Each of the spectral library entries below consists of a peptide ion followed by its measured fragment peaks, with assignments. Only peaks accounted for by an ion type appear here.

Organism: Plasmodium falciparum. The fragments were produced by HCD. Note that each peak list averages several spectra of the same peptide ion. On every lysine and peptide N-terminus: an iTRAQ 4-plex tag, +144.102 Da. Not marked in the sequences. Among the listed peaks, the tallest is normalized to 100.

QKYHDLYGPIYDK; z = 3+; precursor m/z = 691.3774
480.760 | 100 [b5++] / 291.215 | 32 [y1] / 569.305 | 30 [y3] / 537.302 | 27 [b6++] / 836.463 | 17 [y6]
779.443 | 11 [y5] / 618.835 | 10 [b7++] / 647.345 | 10 [b8++] / 406.241 | 7 [y2] / 682.388 | 7 [y4]
145.109 | 6 [cleaved tag] / 423.247 | 5 [b4++] / 472.247 | 5 [b5-NH3++] / 999.526 | 4 [y7] / 708.430 | 4 [b3]
136.076 | 4 [imm(Y)] / 685.697 | 4 [precursor-NH3+++] / 960.514 | 3 [b5] / 545.365 | 2 [b2] / 110.071 | 2 [imm(H)]
688.352 | 2 [KYHD internal] / 680.433 | 2 [a3] / 891.459 | 1 [b12++] / 845.487 | 1 [b4]
How sure: 0.99

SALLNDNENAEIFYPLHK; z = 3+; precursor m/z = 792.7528
638.412 | 100 [y4] / 428.275 | 76 [y2] / 291.215 | 74 [y1] / 416.264 | 59 [b3] / 529.348 | 36 [b4]
136.076 | 32 [imm(Y)] / 110.072 | 25 [imm(H)] / 758.419 | 25 [b6] / 388.269 | 24 [a3] / 801.477 | 23 [y5]
643.392 | 21 [b5] / 145.109 | 21 [cleaved tag] / 948.545 | 18 [y6] / 303.179 | 17 [b2] / 319.710 | 17 [y4++]
541.359 | 16 [y3] / 872.461 | 13 [b7] / 1001.506 | 13 [b8] / 214.641 | 11 [y2++] / 183.150 | 10 [PL-CO internal]
1315.628 | 10 [b11] / 228.135 | 8 [LN internal] / 230.077 | 7 [ND internal] / 410.265 | 7 [y2-H2O] / 1186.584 | 7 [b10]
401.241 | 7 [y5++] / 501.353 | 7 [a4] / 1115.548 | 6 [b9] / 186.089 | 6 [NA internal] / 1061.628 | 6 [y7]
348.204 | 6 [PLH internal] / 215.140 | 6 [EI-CO internal] / 1298.605 | 6 [b11-NH3] / 315.131 | 5 [ENA internal] / 232.141 | 5 [b1]
211.144 | 5 [PL internal] / 261.160 | 5 [IF internal] / 243.134 | 5 [EI internal] / 620.403 | 4 [y4-H2O] / 311.140 | 4 [FY internal]
202.083 | 4 [ND-CO internal] / 251.151 | 3 [LH internal]
How sure: 0.99

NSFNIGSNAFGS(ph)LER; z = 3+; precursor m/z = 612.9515
607.299 | 100 [b4] / 543.291 | 77 [y5-H3PO4] / 690.360 | 51 [y6-H3PO4] / 720.384 | 22 [b5] / 175.120 | 18 [y1]
761.397 | 17 [y7-H3PO4] / 493.255 | 13 [b3] / 145.108 | 13 [cleaved tag] / 777.407 | 11 [b6] / 346.187 | 10 [b2]
259.154 | 10 [b1] / 875.440 | 9 [y8-H3PO4] / 486.269 | 8 [y4-H3PO4] / 102.055 | 7 [imm(E)] / 184.073 | 7 [SN-H2O internal]
1019.494 | 7 [y10-H3PO4] / 846.428 | 6 [b7-H2O] / 202.083 | 6 [SN internal] / 962.471 | 6 [y9-H3PO4] / 692.390 | 6 [a5]
417.248 | 6 [y3] / 186.088 | 6 [NA internal] / 788.334 | 5 [y6] / 641.266 | 5 [y5]
How sure: 0.99